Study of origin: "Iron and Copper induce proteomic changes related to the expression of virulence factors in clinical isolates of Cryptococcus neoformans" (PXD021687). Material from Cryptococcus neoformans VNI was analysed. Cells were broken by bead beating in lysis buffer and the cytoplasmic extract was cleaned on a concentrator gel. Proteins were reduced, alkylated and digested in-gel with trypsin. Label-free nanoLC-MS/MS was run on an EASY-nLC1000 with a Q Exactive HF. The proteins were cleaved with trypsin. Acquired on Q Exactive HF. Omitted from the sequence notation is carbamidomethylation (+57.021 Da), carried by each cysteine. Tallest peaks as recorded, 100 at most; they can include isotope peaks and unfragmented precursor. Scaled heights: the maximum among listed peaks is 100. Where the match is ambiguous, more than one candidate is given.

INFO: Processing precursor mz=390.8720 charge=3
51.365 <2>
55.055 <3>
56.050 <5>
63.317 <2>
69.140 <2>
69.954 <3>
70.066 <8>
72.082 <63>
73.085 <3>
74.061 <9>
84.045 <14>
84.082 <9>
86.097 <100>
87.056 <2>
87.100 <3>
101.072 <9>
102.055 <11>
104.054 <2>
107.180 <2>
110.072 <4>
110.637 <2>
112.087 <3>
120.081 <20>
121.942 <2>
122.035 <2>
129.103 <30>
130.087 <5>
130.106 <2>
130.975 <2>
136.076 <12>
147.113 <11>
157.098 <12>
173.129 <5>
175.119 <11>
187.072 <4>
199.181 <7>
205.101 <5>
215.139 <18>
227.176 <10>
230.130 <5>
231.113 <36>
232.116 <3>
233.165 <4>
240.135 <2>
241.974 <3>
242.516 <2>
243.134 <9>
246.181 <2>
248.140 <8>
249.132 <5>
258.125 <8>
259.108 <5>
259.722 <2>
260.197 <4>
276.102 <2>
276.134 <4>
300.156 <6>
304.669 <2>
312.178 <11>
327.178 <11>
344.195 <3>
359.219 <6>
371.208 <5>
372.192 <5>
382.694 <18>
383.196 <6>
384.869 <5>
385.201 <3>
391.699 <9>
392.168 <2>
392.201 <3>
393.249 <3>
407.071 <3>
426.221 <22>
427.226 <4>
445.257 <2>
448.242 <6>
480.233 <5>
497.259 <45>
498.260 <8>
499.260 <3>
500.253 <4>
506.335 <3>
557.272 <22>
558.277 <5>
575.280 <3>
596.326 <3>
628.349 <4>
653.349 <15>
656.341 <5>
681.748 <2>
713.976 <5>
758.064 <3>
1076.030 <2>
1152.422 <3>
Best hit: QFLEGVANHR, high, 99%
Molecular formula: C51H79N17O15
Calculated mass: 1169.5942 Da
Mass error: +0.0 ppm
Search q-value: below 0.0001
Protein match: Catalase (CNAG_04981, J9VLB9)
Position in protein: 694-703
Protein's organism: Cryptococcus neoformans
Fragment assignments:
| m/z | ion |
|---|---|
| 175.119 | y1 |
| 312.178 | y2 |
| 426.221 | y3 |
| 497.259 | y4 |
| 249.132 | y4++ |
| 596.326 | y5 |
| 653.349 | y6 |
| 327.178 | y6++ |
| 448.242 | y8++ |
| 276.134 | b2 |
| 575.280 | b5 |
| 205.101 | y3-NH3++ |
| 480.233 | y4-NH3 |
| 382.694 | y7-H2O++ |
| 258.125 | b2-H2O |
| 259.108 | b2-NH3 |
| 371.208 | b3-H2O |
| 372.192 | b3-NH3 |
| 500.253 | b4-H2O |
| 557.272 | b5-H2O |
| 656.341 | b6-H2O |
| 101.072 | a1 |
| 248.140 | a2 |
| 384.869 | prec-H2O+++ |
| 129.103 | int. GV-CO |
| 157.098 | int. GV |
| 187.072 | int. EG |
| 215.139 | int. LE-CO |
| 243.134 | int. LE |
| 300.156 | int. LEG |
| 72.082 | imm. V |
| 84.045 | imm. E-H2O |
| 86.097 | imm. L/I |
| 87.056 | imm. N |
| 102.055 | imm. E |
| 110.072 | imm. H |
| 112.087 | imm. R-NH3 |
| 120.081 | imm. F |
| 73.085 | imm. V isotope |
| 87.100 | imm. L/I isotope |
| 130.106 | int. GV-CO isotope |
| 383.196 | y7-H2O++ isotope |
| 385.201 | prec-H2O+++ isotope |
| 427.226 | y3 isotope |
| 498.260 | y4 isotope |
| 499.260 | y4 2nd isotope |
| 558.277 | b5-H2O isotope |